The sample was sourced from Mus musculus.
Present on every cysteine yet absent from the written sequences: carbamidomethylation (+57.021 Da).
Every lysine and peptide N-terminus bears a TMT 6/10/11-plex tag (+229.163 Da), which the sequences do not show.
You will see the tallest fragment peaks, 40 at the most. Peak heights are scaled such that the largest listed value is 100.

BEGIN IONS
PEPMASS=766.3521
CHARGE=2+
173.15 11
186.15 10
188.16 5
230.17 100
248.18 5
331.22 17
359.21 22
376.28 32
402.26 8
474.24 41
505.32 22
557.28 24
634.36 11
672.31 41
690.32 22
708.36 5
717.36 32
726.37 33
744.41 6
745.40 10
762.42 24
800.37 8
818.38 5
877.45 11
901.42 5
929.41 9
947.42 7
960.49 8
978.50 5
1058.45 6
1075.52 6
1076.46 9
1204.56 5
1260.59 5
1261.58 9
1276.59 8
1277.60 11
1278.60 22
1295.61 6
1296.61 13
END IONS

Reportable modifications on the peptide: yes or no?
Yes, modified as follows: phosphorylation on T3.

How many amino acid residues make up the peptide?
Number of residues: 8.

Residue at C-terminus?
Lysine, i.e. K.

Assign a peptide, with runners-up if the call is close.
EDT(ph)DQEEK
Assignment confidence: 0.99

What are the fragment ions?
230.17 is tag ion, 331.22 is a1, 359.21 is b1, 376.28 is y1, 474.24 is b2, 505.32 is y2, 557.28 is b3-H3PO4, 634.36 is y3, 672.31 is b4-H3PO4, 717.36 is p-H3PO4²⁺, 744.41 is y4-H2O, 745.40 is y4-NH3, 762.42 is y4, 800.37 is b5-H3PO4, 877.45 is y5, 929.41 is b6-H3PO4, 960.49 is y6-H3PO4, 1075.52 is y7-H3PO4